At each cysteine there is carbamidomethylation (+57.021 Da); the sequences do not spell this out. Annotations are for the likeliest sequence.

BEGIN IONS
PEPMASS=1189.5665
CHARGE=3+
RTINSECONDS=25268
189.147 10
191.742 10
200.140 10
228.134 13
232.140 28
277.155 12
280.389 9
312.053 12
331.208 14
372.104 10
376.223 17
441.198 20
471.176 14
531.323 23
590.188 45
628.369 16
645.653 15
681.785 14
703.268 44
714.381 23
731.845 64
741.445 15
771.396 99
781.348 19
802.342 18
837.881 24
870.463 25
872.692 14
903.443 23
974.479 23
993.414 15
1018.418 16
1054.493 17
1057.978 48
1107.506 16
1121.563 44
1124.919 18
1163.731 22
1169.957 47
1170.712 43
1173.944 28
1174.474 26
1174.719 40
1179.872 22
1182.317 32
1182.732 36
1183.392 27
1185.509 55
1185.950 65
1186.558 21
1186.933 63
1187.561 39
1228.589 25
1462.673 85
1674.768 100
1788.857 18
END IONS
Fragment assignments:
* 232.140 = y2
* 331.208 = y3
* 531.323 = y5
* 903.443 = y8
* 974.479 = y9
* 1121.563 = y10
* 1462.673 = y13
* 731.845 = y13(2+)
* 1674.768 = y15
* 837.881 = y15(2+)
* 1057.978 = y19(2+)
* 228.134 = b2
* 628.369 = b6
* 741.445 = b7
* 771.396 = y7-NH3
* 200.140 = a2
* 441.198 = int. PVED
Match: NLVSTLIQDQPDQPVEDPDPEDFADEQSLVGR [very likely, 90%]
PTMs: none; Elemental formula: C152H236N40O59; Error: +2.3 ppm; Share of listed intensity explained: 39%; Bond coverage: 12 of 31; Organism: Homo sapiens; Precursor neutral mass: 3565.678 Da

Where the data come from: This one is from Homo sapiens. Conditions of this sample: material: cell lysate tryptic digest; method: 1D RP UHPLC-MS/MS, 600 min gradient. Fragmented using HCD.